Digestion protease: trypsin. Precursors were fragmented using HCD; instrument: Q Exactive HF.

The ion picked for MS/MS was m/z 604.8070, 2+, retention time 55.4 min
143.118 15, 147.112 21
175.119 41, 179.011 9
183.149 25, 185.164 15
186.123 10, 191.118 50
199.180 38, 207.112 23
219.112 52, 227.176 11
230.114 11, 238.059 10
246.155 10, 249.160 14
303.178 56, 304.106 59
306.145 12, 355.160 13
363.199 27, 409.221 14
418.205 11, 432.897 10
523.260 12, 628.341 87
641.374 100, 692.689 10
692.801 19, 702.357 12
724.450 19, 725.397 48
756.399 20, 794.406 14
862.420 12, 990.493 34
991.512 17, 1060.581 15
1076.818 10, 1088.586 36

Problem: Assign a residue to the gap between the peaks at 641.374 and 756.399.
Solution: Between the peaks lies a gap of 115.025, matching aspartate (D), for which the residue mass is 115.027.

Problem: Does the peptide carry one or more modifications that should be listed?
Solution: No modification to report.

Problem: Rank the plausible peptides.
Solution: FASFDPQGALR
Posterior probability: 99%

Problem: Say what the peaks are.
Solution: y1 at 175.119, y6 at 641.374, y7 at 756.399, y9 at 990.493, b2 at 219.112, b3 at 306.145, a2 at 191.118

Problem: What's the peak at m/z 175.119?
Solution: m/z 175.119 represents y1, namely the last residue (R), charge 1+.

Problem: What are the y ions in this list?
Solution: y1, y6, y7 and y9.

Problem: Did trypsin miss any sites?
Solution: None present.